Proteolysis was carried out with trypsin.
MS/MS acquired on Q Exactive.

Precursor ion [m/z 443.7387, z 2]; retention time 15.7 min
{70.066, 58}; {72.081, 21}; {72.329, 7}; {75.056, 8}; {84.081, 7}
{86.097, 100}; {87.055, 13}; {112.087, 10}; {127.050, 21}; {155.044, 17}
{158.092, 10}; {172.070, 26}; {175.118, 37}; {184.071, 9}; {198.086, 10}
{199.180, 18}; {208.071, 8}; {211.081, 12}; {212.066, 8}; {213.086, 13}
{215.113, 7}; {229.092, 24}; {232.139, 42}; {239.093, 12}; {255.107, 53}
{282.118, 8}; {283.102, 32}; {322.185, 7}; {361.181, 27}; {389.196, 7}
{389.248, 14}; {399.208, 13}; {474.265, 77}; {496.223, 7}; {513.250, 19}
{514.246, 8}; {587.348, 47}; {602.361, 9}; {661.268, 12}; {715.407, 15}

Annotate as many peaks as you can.
175.118 (y1 +R); 232.139 (y2 +G); 361.181 (y3 +E); 474.265 (y4 +I); 587.348 (y5 +I); 715.407 (y7 +GA); 172.070 (b2 +GN); 229.092 (b3 +G); 158.092 (y1-NH3); 215.113 (y2-NH3); 155.044 (b2-NH3); 211.081 (b3-H2O); 212.066 (b3-NH3); 282.118 (b4-H2O); 283.102 (b4-NH3); 86.097 (imm(L/I)); 87.055 (imm(N)); 112.087 (imm(R-NH3))

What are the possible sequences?
GNGAIIEGR, 0.99
Looks chimeric with: RQNNPDNVTLR/3 at m/z 442.90, with 389.248 (y3); 399.208 (b3); 513.250 (b4); 602.361 (y5)